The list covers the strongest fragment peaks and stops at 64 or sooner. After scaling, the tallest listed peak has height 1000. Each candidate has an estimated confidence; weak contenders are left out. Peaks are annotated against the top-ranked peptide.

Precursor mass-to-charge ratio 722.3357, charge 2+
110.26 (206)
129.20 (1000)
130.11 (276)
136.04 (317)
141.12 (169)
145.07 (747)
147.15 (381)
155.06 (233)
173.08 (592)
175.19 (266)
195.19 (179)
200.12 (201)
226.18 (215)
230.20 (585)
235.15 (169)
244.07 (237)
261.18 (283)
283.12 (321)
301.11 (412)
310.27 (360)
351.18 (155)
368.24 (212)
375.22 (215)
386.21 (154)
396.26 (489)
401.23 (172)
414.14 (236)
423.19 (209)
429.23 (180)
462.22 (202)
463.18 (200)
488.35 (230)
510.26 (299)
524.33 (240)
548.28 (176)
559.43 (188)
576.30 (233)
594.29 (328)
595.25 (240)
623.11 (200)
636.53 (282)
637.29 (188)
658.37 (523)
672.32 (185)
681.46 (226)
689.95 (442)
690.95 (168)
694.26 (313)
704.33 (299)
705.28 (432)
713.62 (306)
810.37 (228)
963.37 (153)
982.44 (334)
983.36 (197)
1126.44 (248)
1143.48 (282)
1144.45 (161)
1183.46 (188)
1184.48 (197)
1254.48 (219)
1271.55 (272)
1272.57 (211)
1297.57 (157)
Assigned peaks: y1 (147.15), y2 (261.18), y3 (375.22), y4 (462.22), y9 (1143.48), y11 (1271.55), y11^2 (636.53), b2 (173.08), b3 (230.20), b4 (301.11), b7 (810.37), b9 (982.44), b11 (1183.46), b12 (1297.57), y1-18 (129.20), y2-17 (244.07), b2-18 (155.06), b4-18 (283.12), a2 (145.07), prec-18^2 (713.62), imm Y (136.04), b9+i (983.36), y9+i (1144.45), y11+i (1272.57)
Proposed peptides:
1. TAGAYW[Trp->Kynurenin]RGDSNNK [85%]
Molecular formula: C60H90N20O22; Theoretical neutral mass: 1442.6539 Da; Explained intensity: 45%; Backbone bonds with an ion: 8 of 12; Observed mass: 1442.657 Da

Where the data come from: Source organism: Escherichia coli. The sample: material: cell pellet; medium: Mueller-Hinton II broth; time: overnight culture. The enzyme used for digestion was trypsin. Instrument: Orbitrap Fusion Lumos, HCD. Low-resolution MS/MS; allow 0.5 m/z on fragment masses.